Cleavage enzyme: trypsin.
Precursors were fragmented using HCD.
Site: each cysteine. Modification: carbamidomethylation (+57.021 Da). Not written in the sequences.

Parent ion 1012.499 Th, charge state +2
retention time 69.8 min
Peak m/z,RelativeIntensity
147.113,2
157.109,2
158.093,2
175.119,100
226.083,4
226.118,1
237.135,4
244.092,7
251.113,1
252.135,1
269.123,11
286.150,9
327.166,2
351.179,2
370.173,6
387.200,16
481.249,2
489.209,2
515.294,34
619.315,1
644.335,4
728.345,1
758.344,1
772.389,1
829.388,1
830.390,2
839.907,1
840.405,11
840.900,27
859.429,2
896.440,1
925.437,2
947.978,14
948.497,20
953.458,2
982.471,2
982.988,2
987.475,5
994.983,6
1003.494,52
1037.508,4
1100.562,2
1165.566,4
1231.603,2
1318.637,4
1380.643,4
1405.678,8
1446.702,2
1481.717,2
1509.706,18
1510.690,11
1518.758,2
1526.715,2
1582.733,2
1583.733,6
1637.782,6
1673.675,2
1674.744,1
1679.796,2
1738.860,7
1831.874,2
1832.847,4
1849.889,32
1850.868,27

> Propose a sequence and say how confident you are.
ERYGISSMIQSQEKPDR (0.99)

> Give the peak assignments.
* 175.119 = y1 +R
* 387.200 = y3 +PD
* 515.294 = y4 +K
* 644.335 = y5 +E
* 772.389 = y6 +Q
* 859.429 = y7 +S
* 987.475 = y8 +Q
* 1100.562 = y9 +I
* 1231.603 = y10 +M
* 1318.637 = y11 +S
* 1405.678 = y12 +S
* 1518.758 = y13 +I
* 1738.860 = y15 +YG
* 947.978 = y16^2 +R
* 286.150 = b2 +ER
* 619.315 = b5 +YGI
* 1037.508 = b9
* 1165.566 = b10 +Q
* 1380.643 = b12 +SQ
* 1509.706 = b13 +E
* 1637.782 = b14 +K
* 1849.889 = b16 +PD
* 925.437 = b16^2
* 157.109 = y1-18
* 158.093 = y1-17
* 370.173 = y3-17
* 269.123 = b2-17
* 489.209 = b4-17
* 1831.874 = b16-18
* 1832.847 = b16-17
* 1003.494 = parent-18^2

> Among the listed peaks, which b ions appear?
b2, b5, b9, b10, b12, b13, b14 and b16.

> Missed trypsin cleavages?
The sequence shows 1: after R2.